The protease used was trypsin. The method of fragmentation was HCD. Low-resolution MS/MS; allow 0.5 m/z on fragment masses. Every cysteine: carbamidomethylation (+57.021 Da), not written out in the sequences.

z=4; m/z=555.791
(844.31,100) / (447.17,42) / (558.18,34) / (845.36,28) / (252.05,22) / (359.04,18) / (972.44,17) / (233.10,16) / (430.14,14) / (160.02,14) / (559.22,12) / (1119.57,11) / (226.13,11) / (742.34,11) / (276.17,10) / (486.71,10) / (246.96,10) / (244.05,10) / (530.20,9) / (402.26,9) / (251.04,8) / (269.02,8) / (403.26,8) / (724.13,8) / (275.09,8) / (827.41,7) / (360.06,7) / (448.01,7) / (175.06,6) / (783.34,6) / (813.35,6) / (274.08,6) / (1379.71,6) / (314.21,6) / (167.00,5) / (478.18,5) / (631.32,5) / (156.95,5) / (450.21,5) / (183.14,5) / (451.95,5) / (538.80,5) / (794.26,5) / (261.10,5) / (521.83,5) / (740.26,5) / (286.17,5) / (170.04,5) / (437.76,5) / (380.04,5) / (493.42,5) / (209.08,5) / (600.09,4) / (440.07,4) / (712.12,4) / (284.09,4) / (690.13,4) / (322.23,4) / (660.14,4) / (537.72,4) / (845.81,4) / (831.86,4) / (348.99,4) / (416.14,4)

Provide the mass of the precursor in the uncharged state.
That works out to 2219.135 Da: (m/z − 1.00728) × 4.

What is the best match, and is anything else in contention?
* RSDAQPSVFLFKPSDEQLR (prob. 0.99)

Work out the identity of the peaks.
156.95 y1-H2O; 175.06 y1; 226.13 b2-H2O; 244.05 b2; 359.04 b3; 416.14 y3; 430.14 b4; 486.71 y8 2+; 530.20 a5; 558.18 b5; 559.22 b5 13C; 742.34 b7; 783.34 y13 2+; 813.35 a8; 827.41 y7-NH3; 831.86 y14 2+; 844.31 y7; 845.36 y7 13C; 972.44 y8; 1119.57 y9; 1379.71 y11

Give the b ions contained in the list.
b2, b3, b4, b5 and b7.